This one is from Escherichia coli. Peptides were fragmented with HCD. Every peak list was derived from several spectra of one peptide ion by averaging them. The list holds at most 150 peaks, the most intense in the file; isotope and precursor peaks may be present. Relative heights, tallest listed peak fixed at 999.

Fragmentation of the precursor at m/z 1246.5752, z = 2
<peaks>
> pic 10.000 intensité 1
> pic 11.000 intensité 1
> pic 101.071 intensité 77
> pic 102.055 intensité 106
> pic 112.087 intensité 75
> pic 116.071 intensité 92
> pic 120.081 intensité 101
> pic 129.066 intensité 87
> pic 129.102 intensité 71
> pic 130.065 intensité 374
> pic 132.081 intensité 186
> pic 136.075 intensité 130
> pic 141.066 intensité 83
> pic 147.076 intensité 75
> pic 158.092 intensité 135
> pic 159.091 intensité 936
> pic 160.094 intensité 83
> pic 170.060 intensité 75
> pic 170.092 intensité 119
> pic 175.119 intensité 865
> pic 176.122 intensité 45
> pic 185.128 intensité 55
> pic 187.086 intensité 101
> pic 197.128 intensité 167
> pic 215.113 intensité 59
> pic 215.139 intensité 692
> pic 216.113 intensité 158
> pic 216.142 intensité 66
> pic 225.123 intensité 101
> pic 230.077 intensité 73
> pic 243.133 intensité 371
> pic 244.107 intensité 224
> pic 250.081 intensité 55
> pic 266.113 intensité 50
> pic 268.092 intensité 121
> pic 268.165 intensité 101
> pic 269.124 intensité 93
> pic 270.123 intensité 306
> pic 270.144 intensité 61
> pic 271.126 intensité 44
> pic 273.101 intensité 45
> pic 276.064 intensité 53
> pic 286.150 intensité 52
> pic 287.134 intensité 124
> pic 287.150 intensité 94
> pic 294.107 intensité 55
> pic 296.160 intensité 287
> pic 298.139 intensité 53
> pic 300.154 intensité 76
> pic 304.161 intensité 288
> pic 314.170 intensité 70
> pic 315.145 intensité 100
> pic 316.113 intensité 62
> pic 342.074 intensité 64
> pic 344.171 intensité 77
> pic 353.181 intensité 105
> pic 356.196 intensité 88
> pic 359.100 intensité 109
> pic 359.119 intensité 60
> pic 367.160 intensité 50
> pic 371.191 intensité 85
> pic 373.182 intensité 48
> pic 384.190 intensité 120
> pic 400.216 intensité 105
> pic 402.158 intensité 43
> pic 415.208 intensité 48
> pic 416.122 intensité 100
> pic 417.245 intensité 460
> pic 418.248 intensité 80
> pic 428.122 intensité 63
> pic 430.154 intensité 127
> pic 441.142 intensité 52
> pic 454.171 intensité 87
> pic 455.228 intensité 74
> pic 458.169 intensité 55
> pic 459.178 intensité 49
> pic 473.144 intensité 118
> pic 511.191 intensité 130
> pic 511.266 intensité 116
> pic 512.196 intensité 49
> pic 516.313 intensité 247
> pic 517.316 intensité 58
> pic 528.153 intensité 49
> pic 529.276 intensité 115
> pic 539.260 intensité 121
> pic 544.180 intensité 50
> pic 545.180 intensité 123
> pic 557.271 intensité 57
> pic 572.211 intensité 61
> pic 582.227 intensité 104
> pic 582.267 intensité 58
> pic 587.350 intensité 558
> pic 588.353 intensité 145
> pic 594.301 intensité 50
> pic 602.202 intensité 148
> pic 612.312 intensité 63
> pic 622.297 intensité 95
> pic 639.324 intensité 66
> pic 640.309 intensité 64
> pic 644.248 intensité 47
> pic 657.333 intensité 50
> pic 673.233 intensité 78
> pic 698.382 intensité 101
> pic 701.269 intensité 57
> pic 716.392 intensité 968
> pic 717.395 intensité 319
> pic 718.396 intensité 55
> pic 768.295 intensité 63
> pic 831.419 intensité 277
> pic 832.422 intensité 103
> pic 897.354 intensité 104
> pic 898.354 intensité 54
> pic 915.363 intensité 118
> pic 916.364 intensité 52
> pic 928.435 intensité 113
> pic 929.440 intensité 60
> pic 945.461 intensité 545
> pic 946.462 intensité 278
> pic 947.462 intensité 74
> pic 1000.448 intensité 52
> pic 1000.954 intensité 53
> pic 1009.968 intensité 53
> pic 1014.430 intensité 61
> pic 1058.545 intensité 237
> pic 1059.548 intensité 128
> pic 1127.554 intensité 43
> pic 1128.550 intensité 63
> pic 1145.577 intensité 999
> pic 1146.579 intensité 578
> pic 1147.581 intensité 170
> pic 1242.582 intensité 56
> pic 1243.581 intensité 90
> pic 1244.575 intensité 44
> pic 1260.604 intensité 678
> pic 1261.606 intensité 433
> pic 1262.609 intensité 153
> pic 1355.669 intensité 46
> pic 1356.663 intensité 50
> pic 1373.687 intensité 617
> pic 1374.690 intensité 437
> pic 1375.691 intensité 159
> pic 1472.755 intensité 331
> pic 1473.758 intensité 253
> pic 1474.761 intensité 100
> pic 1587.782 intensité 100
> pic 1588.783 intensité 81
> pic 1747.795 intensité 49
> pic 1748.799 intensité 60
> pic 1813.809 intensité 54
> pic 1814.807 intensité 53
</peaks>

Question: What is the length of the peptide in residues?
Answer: Residue count: 21.

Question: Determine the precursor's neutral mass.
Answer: 2491.136 Da, obtained as 2 × (m/z − 1.00728).

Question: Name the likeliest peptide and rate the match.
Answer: ELAGWM[Carbamidomethyl]C[Carbamidomethyl]DVLDSINDEAVIER - firm

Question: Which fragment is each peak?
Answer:
int(AG-28)	101.071
a1	102.055
imm. R-17	112.087
int(AG)	129.066
y1-17	158.092
imm. W	159.091
imm. W iso1	160.094
y1	175.119
y1 iso1	176.122
int(LA)	185.128
a2	215.139
int(GW-28)	216.113
a2 iso1	216.142
b2-18	225.123
int(ND)	230.077
b2	243.133
int(GW)	244.107
int(C[Carbamidomethyl]D)	276.064
y2-18	286.150
y2-17	287.134
b3-18	296.160
int(EAV)	300.154
y2	304.161
b3	314.170
int(AGW)	315.145
int(DEA)	316.113
b4-18	353.181
int(NDE)	359.119
b4	371.191
y3-17	400.216
y3	417.245
y3 iso1	418.248
int(NDEA)	430.154
y4	516.313
y4 iso1	517.316
a5	529.276
b5-18	539.260
b5	557.271
y5	587.350
y5 iso1	588.353
y11-17^2	622.297
y6-18	698.382
y6	716.392
y6 iso1	717.395
y6 iso2	718.396
y7	831.419
y7 iso1	832.422
y8-17	928.435
y8-17 iso1	929.440
y8	945.461
y8 iso1	946.462
y8 iso2	947.462
y9	1058.545
y9 iso1	1059.548
y10-17	1128.550
y10	1145.577
y10 iso1	1146.579
y10 iso2	1147.581
y11-18	1242.582
y11-17	1243.581
y11-17 iso1	1244.575
y11	1260.604
y11 iso1	1261.606
y11 iso2	1262.609
y12-18	1355.669
y12-17	1356.663
y12	1373.687
y12 iso1	1374.690
y12 iso2	1375.691
y13	1472.755
y13 iso1	1473.758
y13 iso2	1474.761
y14	1587.782
y14 iso1	1588.783

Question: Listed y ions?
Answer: y1, y2, y3, y4, y5, y6, y7, y8, y9, y10, y11, y12, y13 and y14.

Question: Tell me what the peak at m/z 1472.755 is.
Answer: m/z 1472.755: y13, the last 13 residues (VLDSINDEAVIER), charge 1+.

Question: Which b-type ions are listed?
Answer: b2, b3, b4 and b5.